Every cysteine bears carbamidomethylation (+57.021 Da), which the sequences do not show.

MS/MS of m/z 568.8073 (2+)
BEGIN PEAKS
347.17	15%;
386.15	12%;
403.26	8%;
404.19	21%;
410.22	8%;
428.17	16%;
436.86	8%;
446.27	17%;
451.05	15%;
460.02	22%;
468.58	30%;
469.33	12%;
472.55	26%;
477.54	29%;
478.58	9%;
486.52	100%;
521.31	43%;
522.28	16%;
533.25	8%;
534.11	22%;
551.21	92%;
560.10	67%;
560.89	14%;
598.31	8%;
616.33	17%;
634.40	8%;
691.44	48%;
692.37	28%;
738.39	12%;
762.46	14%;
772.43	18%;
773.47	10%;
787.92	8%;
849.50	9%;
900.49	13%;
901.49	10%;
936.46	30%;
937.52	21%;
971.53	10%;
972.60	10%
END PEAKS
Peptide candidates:
#1 VTSSAGIRQAF | 0.99
Mods: none
Chemical formula: C49H81N15O16
Mass error: +1.3 ppm
Intensity explained: 57%
Cleavages seen: 9 of 10
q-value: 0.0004
Organism: Homo sapiens
Measured neutral mass: 1135.600 Da
Order not fixed by the main ion series: V1-T2
Assigned peaks: y4 = 521.31 | y5 = 634.40 | y6 = 691.44 | y7 = 762.46 | y8 = 849.50 | y9 = 936.46 | b5 = 446.27 | b7 = 616.33 | b8 = 772.43 | b9 = 900.49 | b10 = 971.53 | b10++ = 486.52 | b5-H2O = 428.17 | b7-H2O = 598.31 | a4 or y3-H2O = 347.17 | prec-H2O++ = 560.10 | y4 isotope = 522.28 | y6 isotope = 692.37 | b8 isotope = 773.47 | y9 isotope = 937.52

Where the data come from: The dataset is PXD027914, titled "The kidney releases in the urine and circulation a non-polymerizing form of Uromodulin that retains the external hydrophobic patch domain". Sample from Homo sapiens. Conditions of this sample: method: Orbitrap Fusion Lumos, chymotrypsin digest, CID. enzyme=chymotrypsin. These are CID spectra. Low-resolution MS/MS; allow 0.5 m/z on fragment masses.